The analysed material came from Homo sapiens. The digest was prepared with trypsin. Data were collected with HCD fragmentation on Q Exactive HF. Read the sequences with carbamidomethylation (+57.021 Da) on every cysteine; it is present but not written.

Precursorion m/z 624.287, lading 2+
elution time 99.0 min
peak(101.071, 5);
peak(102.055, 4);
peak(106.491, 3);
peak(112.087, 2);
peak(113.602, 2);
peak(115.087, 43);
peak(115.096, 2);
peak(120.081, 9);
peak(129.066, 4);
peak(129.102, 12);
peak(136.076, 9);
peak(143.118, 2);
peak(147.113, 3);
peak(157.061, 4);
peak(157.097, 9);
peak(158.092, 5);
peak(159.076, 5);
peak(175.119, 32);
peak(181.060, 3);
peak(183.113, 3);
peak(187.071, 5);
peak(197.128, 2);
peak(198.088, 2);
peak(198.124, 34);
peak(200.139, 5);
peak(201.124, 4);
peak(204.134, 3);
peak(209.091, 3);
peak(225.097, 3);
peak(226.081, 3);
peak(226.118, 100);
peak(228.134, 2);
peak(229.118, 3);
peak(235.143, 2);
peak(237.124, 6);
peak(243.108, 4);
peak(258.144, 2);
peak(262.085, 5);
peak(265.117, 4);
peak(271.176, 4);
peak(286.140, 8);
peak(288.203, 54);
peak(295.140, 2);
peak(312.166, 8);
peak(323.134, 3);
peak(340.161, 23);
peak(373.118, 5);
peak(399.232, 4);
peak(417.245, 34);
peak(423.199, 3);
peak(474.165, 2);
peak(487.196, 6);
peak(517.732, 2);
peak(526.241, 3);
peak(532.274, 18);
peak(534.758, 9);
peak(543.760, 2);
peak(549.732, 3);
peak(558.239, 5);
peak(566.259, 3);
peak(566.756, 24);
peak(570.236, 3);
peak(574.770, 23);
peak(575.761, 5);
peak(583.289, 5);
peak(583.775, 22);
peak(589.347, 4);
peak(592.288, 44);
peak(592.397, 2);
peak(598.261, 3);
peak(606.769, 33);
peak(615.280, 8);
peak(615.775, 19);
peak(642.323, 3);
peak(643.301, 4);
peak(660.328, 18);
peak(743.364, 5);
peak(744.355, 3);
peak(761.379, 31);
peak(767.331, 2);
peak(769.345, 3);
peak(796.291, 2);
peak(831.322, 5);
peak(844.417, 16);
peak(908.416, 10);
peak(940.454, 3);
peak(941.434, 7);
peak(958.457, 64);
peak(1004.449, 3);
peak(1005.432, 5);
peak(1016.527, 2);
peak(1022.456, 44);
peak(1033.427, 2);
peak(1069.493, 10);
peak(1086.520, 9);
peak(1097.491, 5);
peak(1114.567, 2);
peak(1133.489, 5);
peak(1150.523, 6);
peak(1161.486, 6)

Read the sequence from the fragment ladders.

With a charge of 2+, the precursor at m/z 624.287 amounts to 1246.559 Da as a neutral molecule.

For the y series, read from the C-terminus and start from water plus a proton (19.018):
y1 175.119: +156.101 = R
y2 288.203: +113.084 = L/I
y3 417.245: +129.042 = E
y4 532.274: +115.029 = D
y5 660.328: +128.054 = Q
y6 761.379: +101.051 = T
y7 908.416: +147.037 = M(+15.99)
y8 1022.456: +114.040 = N
y9 1150.523: +128.067 = Q
Delta (MH+ - last y): 97.04 = P

b series, read from the N-terminus, starting from a proton (1.007):
b2 226.118: +225.111 = a mass that would fit P + Q
b3 340.161: +114.043 = N
b4 487.196: +147.035 = M(+15.99)
b ion 831.322: +344.126 = a gap, not read here
Step from the last b ion to MH+ less water: 398.23 = a gap, not read here

Assigned peptide PQNM(ox)TQDELR, theoretical mass 1246.561 Da. Telling L from I takes more than these masses.

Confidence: almost certain
Peak annotations: 101.071: Q immonium, 102.055: E immonium, 112.087: R-17 immonium, 158.092: y1-17, 175.119: y1, 198.124: a2, 209.091: b2-17, 226.118: b2, 243.108: QN internal, 262.085: NM(ox) internal, 271.176: y2-17, 288.203: y2, 312.166: a3, 323.134: b3-17, 340.161: b3, 399.232: y3-18, 417.245: y3, 423.199: b4-64, 487.196: b4, 532.274: y4, 543.760: y9-64(2+), 566.756: y9-18(2+), 570.236: b5-18, 575.761: y9(2+), 592.288: prec-64(2+), 615.280: prec-18(2+), 615.775: prec-17(2+), 642.323: y5-18, 643.301: y5-17, 660.328: y5, 743.364: y6-18, 744.355: y6-17, 761.379: y6, 767.331: b7-64, 831.322: b7, 844.417: y7-64, 908.416: y7, 958.457: y8-64, 1004.449: y8-18, 1005.432: y8-17, 1022.456: y8, 1086.520: y9-64, 1133.489: y9-17, 1150.523: y9